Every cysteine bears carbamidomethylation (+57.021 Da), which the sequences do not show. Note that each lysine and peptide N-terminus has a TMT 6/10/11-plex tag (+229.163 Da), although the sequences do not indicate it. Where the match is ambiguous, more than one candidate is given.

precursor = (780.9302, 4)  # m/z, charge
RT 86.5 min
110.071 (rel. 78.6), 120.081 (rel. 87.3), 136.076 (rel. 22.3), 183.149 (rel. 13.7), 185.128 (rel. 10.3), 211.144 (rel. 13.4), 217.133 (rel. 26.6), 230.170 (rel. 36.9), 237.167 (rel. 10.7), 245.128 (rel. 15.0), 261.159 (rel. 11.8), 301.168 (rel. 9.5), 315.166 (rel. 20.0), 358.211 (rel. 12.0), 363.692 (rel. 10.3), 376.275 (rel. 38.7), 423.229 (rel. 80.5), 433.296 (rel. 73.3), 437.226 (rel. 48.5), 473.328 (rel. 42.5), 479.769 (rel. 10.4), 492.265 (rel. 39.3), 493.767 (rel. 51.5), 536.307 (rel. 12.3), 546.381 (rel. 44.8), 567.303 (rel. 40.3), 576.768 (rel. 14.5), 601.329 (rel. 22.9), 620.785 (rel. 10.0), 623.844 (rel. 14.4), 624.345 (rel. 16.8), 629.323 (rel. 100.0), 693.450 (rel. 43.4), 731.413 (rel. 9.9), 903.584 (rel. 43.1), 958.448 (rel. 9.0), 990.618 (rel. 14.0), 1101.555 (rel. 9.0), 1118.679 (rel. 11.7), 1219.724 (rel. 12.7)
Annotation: 376.275 = y1 +K, 433.296 = y2 +G, 546.381 = y3 +L, 693.450 = y4 +F, 903.584 = y6 +PI, 990.618 = y7 +S, 1118.679 = y8 +Q, 1219.724 = y9 +T, 492.265 = b2 +FD, 629.323 = b3 +H, 315.166 = b3++, 363.692 = b4++ +P, 437.226 = b5++ +F, 493.767 = b6++ +L, 567.303 = b7++ +F, 623.844 = b8++ +I, 601.329 = a3, 183.149 = int. PI-CO, 211.144 = int. PI, 217.133 = int. PF-CO, 245.128 = int. PF, 261.159 = int. FL, 358.211 = int. PFL, 110.071 = Imm-H, 120.081 = Imm-F, 230.170 = cleaved tag, 624.345 = b8++ M+1
Suggested sequence: FDHPFLFIIFEEHTQSPIFLGK (firm)
Modifications: only the fixed ones | Theoretical neutral mass: 3119.6890 Da | Explained intensity: 79% | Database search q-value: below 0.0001 | Source protein: Alpha-1-antitrypsin 1-1 (Serpina1a, P07758) | Protein positions: 385-406 | Observed mass: 3119.692 Da

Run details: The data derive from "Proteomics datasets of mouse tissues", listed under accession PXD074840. Sample organism: Mus musculus. Sample conditions: strain: C57BL/6N; sex: male and female mixed in TMT set. Digested with trypsin. The instrument in this experiment was Orbitrap Exploris 240; ions were fragmented by HCD.